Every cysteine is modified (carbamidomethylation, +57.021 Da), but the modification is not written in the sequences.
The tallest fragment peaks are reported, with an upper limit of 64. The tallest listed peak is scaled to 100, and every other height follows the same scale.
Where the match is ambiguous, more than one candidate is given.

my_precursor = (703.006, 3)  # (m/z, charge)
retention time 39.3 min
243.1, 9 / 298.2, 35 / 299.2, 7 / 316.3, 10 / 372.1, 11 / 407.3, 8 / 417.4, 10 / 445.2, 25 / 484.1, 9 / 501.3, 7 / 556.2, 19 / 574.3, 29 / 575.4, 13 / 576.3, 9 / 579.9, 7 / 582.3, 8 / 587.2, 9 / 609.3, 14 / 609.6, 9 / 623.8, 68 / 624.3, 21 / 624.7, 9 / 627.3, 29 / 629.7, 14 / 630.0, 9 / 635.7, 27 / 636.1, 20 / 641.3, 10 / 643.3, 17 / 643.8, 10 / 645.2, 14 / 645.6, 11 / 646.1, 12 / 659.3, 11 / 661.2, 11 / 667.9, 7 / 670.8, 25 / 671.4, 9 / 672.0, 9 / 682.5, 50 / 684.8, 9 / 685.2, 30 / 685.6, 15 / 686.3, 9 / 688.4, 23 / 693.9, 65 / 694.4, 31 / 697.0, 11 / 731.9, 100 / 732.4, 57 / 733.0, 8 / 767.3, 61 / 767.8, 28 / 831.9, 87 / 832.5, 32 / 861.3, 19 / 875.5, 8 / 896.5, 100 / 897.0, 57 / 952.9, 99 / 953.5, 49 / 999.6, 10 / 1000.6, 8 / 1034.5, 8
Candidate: TTLEEASEPSGSSSAVSRPSK, 0.90
Modifications: none; Chemical formula: C85H143N25O37; Calculated mass: 2106.0077 Da; Intensity explained: 49%; Bond coverage: 7 of 20; From protein: RING-type E3 ubiquitin transferase (AB1Y20_001788, A0AB34KCD7); Taxon: Prymnesium parvum; Stretches of unproven order: E5-A6, P9-S14, A15-K21
Peak identities:
243.1, 9 "n/a" / 298.2, 35 "b3-H2O" / 299.2, 7 "n/a" / 316.3, 10 "b3" / 372.1, 11 "n/a" / 407.3, 8 "n/a" / 417.4, 10 "n/a" / 445.2, 25 "b4" / 484.1, 9 "n/a" / 501.3, 7 "n/a" / 556.2, 19 "b5-H2O or y5-H2O" / 574.3, 29 "y5 or b5" / 575.4, 13 "n/a" / 576.3, 9 "n/a" / 579.9, 7 "n/a" / 582.3, 8 "n/a" / 587.2, 9 "n/a" / 609.3, 14 "n/a" / 609.6, 9 "n/a" / 623.8, 68 "y13^2" / 624.3, 21 "n/a" / 624.7, 9 "n/a" / 627.3, 29 "b6-H2O" / 629.7, 14 "n/a" / 630.0, 9 "n/a" / 635.7, 27 "n/a" / 636.1, 20 "n/a" / 641.3, 10 "n/a" / 643.3, 17 "n/a" / 643.8, 10 "n/a" / 645.2, 14 "n/a" / 645.6, 11 "n/a" / 646.1, 12 "n/a" / 659.3, 11 "n/a" / 661.2, 11 "n/a" / 667.9, 7 "n/a" / 670.8, 25 "n/a" / 671.4, 9 "n/a" / 672.0, 9 "n/a" / 682.5, 50 "b14^2" / 684.8, 9 "n/a" / 685.2, 30 "n/a" / 685.6, 15 "n/a" / 686.3, 9 "n/a" / 688.4, 23 "y14^2" / 693.9, 65 "n/a" / 694.4, 31 "n/a" / 697.0, 11 "p-H2O^3" / 731.9, 100 "y15^2" / 732.4, 57 "n/a" / 733.0, 8 "n/a" / 767.3, 61 "y16^2 or b16^2" / 767.8, 28 "n/a" / 831.9, 87 "y17^2" / 832.5, 32 "n/a" / 861.3, 19 "b8" / 875.5, 8 "n/a" / 896.5, 100 "y18^2" / 897.0, 57 "n/a" / 952.9, 99 "y19^2" / 953.5, 49 "n/a" / 999.6, 10 "n/a" / 1000.6, 8 "n/a" / 1034.5, 8 "n/a"

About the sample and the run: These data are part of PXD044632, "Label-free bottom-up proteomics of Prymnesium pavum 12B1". The sample was prepared from Prymnesium parvum. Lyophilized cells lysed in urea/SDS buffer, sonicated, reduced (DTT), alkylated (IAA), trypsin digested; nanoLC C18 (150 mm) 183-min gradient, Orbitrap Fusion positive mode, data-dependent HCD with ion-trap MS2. Experimental condition: strain: 12B1; material: lyophilized cell pellet; extract: tryptic peptides (urea/SDS lysate). Protease used: trypsin. The fragmentation method was CID, and the measurements were made on Orbitrap Fusion. Fragment m/z values are accurate only to about 0.5.